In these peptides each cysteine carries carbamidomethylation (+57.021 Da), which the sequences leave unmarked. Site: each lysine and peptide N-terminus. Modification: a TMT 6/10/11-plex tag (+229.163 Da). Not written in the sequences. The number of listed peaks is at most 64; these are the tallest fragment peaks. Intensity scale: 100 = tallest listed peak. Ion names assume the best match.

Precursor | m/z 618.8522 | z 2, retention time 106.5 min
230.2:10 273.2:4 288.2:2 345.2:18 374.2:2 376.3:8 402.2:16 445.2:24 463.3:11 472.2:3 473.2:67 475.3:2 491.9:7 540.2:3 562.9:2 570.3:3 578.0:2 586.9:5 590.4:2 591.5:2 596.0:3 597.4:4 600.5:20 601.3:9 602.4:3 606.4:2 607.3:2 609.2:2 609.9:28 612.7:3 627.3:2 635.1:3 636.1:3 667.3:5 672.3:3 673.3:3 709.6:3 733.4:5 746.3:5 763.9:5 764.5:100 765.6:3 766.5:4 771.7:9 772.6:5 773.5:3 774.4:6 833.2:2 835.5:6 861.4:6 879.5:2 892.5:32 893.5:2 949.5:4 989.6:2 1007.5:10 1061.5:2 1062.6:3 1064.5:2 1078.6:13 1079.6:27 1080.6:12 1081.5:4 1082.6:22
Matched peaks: 376.3: y1 +K | 463.3: y2 +S | 667.3: y4 +GF | 764.5: y5 +P | 835.5: y6 +A | 892.5: y7 +G | 345.2: b1 +D | 402.2: b2 +G | 473.2: b3 +A | 570.3: b4 +P | 627.3: b5 +G | 774.4: b6 +F | 861.4: b7 +S | 609.2: b5-H2O | 374.2: a2 | 445.2: a3 | 609.9: p-H2O 2+ | 765.6: y5 13C | 893.5: y7 13C
Sequence: DGAPGFSK (0.99)
PTMs: only the fixed ones
Elemental formula: C50[13C]8H91N11[15N]2O16
Error: -1.4 ppm
Intensity explained: 58%
Bond coverage: 7 of 7
Source protein: Glycine N-methyltransferase (Gnmt, P13255)
Species: Rattus norvegicus
Residues the ladder does not order: none

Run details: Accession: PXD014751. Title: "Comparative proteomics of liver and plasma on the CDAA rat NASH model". Derived from Rattus norvegicus. Conditions of this sample: strain: Han Wistar (RjHan:WI); time: 12 weeks on diet; diet: CDAA and CSAA animals mixed in one TMT plex. The enzyme used for digestion was trypsin. The measurements used Orbitrap Fusion Lumos as the mass spectrometer and CID for fragmentation. MS2 resolution: low (0.5 m/z tolerance).